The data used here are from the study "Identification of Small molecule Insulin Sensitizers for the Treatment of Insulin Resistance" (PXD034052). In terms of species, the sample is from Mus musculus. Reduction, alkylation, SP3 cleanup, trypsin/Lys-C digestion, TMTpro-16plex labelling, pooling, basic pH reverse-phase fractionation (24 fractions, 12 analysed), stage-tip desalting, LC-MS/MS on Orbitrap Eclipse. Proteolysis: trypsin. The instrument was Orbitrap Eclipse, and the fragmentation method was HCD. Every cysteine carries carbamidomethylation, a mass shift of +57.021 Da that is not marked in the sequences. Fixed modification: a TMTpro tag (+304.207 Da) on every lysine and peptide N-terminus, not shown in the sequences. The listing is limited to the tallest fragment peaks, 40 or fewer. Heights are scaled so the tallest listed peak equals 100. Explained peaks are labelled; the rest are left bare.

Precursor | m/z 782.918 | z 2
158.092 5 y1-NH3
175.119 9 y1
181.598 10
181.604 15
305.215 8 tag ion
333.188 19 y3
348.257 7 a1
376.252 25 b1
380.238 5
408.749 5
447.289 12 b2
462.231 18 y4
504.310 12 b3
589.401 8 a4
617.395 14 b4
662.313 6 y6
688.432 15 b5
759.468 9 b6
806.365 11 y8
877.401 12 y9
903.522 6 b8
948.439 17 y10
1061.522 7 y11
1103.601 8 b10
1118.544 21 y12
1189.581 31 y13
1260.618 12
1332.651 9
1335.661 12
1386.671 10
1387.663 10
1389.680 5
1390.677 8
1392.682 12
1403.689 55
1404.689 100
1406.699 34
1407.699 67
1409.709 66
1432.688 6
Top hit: AAGLAAGSAEETGR
Certainty: 99%
Other possibilities: -
Modifications: only the fixed ones; Chemical formula: C58[13C]7H110N18[15N]2O24; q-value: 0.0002; Protein: LanC-like protein 2 (Lancl2, Q9JJK2); Taxon: Mus musculus; Measured neutral mass: 1563.821 Da; Cleavage: one end was not made by the enzyme; Order not shown by the fragments: G7-S8, A9-E10, T12-G13